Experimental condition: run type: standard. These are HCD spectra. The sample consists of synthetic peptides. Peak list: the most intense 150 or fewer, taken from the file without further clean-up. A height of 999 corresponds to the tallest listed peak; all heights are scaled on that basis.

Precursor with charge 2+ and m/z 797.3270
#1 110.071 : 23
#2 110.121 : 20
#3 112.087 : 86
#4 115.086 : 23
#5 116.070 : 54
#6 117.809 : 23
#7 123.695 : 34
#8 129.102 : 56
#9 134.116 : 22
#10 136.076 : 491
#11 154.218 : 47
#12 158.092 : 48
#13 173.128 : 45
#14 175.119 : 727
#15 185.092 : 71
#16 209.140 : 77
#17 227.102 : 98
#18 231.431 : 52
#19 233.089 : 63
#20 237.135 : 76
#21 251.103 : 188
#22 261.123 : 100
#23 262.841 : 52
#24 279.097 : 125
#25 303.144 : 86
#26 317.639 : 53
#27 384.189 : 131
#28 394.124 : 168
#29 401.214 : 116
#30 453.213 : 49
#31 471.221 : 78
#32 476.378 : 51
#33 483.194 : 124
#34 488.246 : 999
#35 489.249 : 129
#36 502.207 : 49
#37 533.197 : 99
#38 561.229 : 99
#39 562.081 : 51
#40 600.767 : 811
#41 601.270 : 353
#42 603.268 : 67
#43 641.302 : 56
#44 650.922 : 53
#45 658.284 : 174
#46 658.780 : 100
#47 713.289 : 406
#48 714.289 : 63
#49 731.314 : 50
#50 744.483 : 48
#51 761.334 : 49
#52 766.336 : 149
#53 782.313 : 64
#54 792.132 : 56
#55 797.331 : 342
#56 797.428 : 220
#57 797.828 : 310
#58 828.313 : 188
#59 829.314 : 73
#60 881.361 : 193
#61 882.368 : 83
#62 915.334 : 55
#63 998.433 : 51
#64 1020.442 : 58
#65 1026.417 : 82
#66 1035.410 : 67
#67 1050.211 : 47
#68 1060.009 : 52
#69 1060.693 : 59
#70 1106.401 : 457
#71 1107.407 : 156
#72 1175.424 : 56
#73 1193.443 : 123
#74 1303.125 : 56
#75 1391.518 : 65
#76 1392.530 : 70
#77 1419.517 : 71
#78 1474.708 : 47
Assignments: 112.087 (imm. R-NH3), 136.076 (imm. Y), 158.092 (y1-NH3), 175.119 (y1), 185.092 (internal-SP), 227.102 (internal-PE), 251.103 (a2), 279.097 (b2), 384.189 (y3-NH3), 394.124 (b3), 401.214 (y3), 471.221 (y4-NH3), 488.246 (y4), 489.249 (y4 iso1), 600.767 (y9++), 601.270 (y9++ iso1), 603.268 (y5), 658.284 (y10++), 658.780 (y10++ iso1), 713.289 (b5), 714.289 (b5 iso1), 766.336 (y6), 797.331 (precursor++), 797.828 (precursor++ iso1), 828.313 (b6), 829.314 (b6 iso1), 881.361 (y7), 882.368 (y7 iso1), 1020.442 (y8-NH3), 1106.401 (b8), 1107.407 (b8 iso1), 1175.424 (b9-H2O), 1193.443 (b9)
Ranking:
* YDDYRDYDSPER - 99%
Modifications: none | Elemental formula: C68H92N18O27 | Theoretical neutral mass: 1592.6379 Da | Precursor error: +1.0 ppm | Matched intensity: 73% | Observed mass: 1592.639 Da | Residues whose order the peaks leave open: Y1-D2, Y4-R5, P10-E11